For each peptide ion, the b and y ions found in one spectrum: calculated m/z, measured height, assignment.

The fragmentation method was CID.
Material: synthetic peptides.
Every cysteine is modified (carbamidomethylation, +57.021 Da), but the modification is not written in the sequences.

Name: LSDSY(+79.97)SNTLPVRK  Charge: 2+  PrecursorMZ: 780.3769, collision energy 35
#1 303.214 (40) = y2+
#2 316.150 (10) = b3+
#3 402.282 (10) = y3+
#4 499.335 (1000) = y4+
#5 612.419 (190) = y5+
#6 622.805 (250) = y10++
#7 646.212 (20) = b5+
#8 680.319 (220) = y11++
#9 707.324 (30) = b12++
#10 713.467 (90) = y6+
#11 723.835 (140) = y12++
#12 733.244 (10) = b6+
#13 827.510 (70) = y7+
#14 847.287 (20) = b7+
#15 914.542 (170) = y8+
#16 948.335 (50) = b8+
#17 1061.419 (150) = b9+
#18 1157.571 (40) = y9+
#19 1158.471 (10) = b10+
#20 1244.604 (20) = y10+
#21 1257.540 (10) = b11+
#22 1359.630 (20) = y11+
#23 1413.641 (50) = b12+

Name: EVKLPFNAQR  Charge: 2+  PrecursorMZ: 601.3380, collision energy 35
#1 303.178 (10) = y2+
#2 357.213 (40) = b3+
#3 366.693 (20) = y6++
#4 374.215 (10) = y3+
#5 423.235 (30) = y7++
#6 450.253 (20) = b8++
#7 470.297 (200) = b4+
#8 487.283 (150) = y8++
#9 488.258 (60) = y4+
#10 536.817 (200) = y9++
#11 635.326 (20) = y5+
#12 732.379 (1000) = y6+
#13 845.463 (190) = y7+
#14 973.558 (20) = y8+

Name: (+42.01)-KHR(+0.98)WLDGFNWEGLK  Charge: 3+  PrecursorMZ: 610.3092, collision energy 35
#1 233.132 (40) = b3++
#2 260.197 (80) = y2+
#3 308.172 (40) = b2+
#4 317.218 (260) = y3+
#5 326.172 (30) = b4++
#6 373.695 (190) = y6++
#7 382.714 (330) = b5++
#8 440.227 (250) = b6++
#9 446.261 (390) = y4+
#10 447.229 (90) = y7++
#11 465.257 (110) = b3+
#12 468.738 (120) = b7++
#13 475.740 (220) = y8++
#14 533.254 (820) = y9++
#15 542.272 (650) = b8++
#16 589.796 (1000) = y10++
#17 599.294 (440) = b9++
#18 632.340 (320) = y5+
#19 651.336 (180) = b4+
#20 682.835 (80) = y11++
#21 692.333 (100) = b10++
#22 746.383 (840) = y6+
#23 756.855 (250) = b11++
#24 764.420 (250) = b5+
#25 841.907 (620) = b13++
#26 879.447 (190) = b6+
#27 893.452 (80) = y7+
#28 950.473 (260) = y8+
#29 1065.500 (350) = y9+

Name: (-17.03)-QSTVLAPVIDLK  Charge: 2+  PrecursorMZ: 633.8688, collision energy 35
#1 260.197 (10) = y2+
#2 375.224 (80) = y3+
#3 399.187 (340) = b4+
#4 484.313 (40) = y9++
#5 488.308 (40) = y4+
#6 512.271 (520) = b5+
#7 534.837 (10) = y10++
#8 583.309 (690) = b6+
#9 587.376 (10) = y5+
#10 684.429 (1000) = y6+
#11 755.466 (750) = y7+
#12 779.430 (30) = b8+
#13 868.550 (400) = y8+
#14 892.514 (70) = b9+
#15 1007.541 (10) = b10+
#16 1120.625 (20) = b11+

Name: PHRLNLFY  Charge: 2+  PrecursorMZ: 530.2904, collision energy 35
#1 182.081 (50) = y1+
#2 235.119 (40) = b2+
#3 309.677 (30) = b5++
#4 329.150 (110) = y2+
#5 366.219 (150) = b6++
#6 391.220 (70) = b3+
#7 439.753 (1000) = b7++
#8 481.764 (100) = y7++
#9 504.304 (20) = b4+
#10 618.347 (50) = b5+
#11 731.431 (180) = b6+
#12 825.462 (70) = y6+
#13 878.500 (90) = b7+
#14 962.521 (20) = y7+

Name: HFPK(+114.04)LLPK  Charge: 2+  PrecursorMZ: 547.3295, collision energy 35
#1 244.166 (150) = y2+
#2 285.135 (600) = b2+
#3 357.250 (40) = y3+
#4 369.208 (10) = b5++
#5 405.266 (40) = y6++
#6 425.750 (10) = b6++
#7 470.334 (40) = y4+
#8 474.277 (50) = b7++
#9 478.800 (210) = y7++
#10 624.325 (30) = b4+
#11 712.472 (20) = y5+
#12 737.409 (40) = b5+
#13 809.524 (1000) = y6+
#14 850.493 (280) = b6+
#15 947.546 (50) = b7+
#16 956.593 (90) = y7+

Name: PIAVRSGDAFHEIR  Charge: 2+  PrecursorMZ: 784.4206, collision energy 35
#1 282.181 (40) = b3+
#2 288.203 (210) = y2+
#3 381.250 (20) = b4+
#4 417.246 (20) = y3+
#5 537.351 (90) = b5+
#6 554.305 (50) = y4+
#7 576.301 (80) = b11++
#8 594.299 (10) = y10++
#9 624.383 (30) = b6+
#10 640.823 (220) = b12++
#11 643.834 (10) = y11++
#12 679.352 (30) = y12++
#13 681.404 (20) = b7+
#14 697.365 (90) = b13++
#15 701.373 (50) = y5+
#16 735.894 (30) = y13++
#17 772.410 (1000) = y6+
#18 796.431 (850) = b8+
#19 867.468 (30) = b9+
#20 887.437 (30) = y7+
#21 944.458 (60) = y8+
#22 1014.537 (110) = b10+
#23 1031.490 (160) = y9+
#24 1151.596 (80) = b11+
#25 1280.638 (370) = b12+
#26 1393.722 (100) = b13+